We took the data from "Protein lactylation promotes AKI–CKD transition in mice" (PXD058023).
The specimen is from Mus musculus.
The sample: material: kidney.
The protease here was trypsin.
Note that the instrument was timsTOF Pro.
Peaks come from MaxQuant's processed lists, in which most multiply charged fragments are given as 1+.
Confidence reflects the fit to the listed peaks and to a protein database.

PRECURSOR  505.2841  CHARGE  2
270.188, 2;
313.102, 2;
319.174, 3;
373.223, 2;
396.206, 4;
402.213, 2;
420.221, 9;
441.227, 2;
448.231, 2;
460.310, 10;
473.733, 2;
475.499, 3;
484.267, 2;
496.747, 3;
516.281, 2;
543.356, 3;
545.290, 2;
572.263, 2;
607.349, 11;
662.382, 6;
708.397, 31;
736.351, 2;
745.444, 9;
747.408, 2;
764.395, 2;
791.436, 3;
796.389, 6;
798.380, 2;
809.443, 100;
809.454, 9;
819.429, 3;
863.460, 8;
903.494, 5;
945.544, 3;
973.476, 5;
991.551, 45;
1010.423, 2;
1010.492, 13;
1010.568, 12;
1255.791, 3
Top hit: SLTTM[+15.9949]K[+86.0368]VK
Chance of being right: 85%
Molecular formula: C43H80N10O15S | Error: +1.1 ppm | Backbone bonds with an ion: 6 of 7 | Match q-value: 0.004 | Observed mass: 1008.554 Da | Order taken from the database: S1-L2
Marked peaks:
mz,ion
809.443,y6
708.397,y5
607.349,y4
460.310,y3
745.444,y6-CH4SO
863.460,b7
791.436,y6-H2O
764.395,b6